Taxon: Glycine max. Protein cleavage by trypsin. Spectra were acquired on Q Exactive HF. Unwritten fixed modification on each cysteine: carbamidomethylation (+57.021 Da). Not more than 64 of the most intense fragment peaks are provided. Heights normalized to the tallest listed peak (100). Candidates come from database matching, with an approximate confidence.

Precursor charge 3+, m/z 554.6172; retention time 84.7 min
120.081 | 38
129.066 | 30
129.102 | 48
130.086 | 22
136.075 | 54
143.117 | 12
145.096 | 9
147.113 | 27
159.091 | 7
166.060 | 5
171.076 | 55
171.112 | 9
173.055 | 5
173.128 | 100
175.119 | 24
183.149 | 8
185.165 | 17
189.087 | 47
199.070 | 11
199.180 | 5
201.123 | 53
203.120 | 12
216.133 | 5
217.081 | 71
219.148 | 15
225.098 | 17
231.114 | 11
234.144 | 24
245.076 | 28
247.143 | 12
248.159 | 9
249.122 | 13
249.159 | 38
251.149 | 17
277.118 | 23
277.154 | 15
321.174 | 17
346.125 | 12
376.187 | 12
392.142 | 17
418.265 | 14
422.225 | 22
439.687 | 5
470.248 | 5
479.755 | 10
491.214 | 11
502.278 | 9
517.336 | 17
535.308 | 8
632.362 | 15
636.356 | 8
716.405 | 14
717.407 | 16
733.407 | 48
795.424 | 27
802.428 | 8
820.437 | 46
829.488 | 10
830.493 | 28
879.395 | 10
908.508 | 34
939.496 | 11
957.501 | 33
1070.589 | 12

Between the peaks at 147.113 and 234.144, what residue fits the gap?
Observed 87.031, residue mass 87.032, matched to serine (S).

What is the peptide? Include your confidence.
- TDEFVIHSPTLTSSK | 99%

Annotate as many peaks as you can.
120.081  immonium F
129.102  y1-18
130.086  y1-17
147.113  y1
189.087  a2
199.070  b2-18
216.133  y2-18
217.081  b2
234.144  y2
321.174  y3
346.125  b3
376.187  internal EFV
392.142  internal DEF
422.225  y4
470.248  y9-18^2+
491.214  internal DEFV
535.308  y5
636.356  y6
733.407  y7
802.428  y8-18
820.437  y8
939.496  y9-18
957.501  y9
1070.589  y10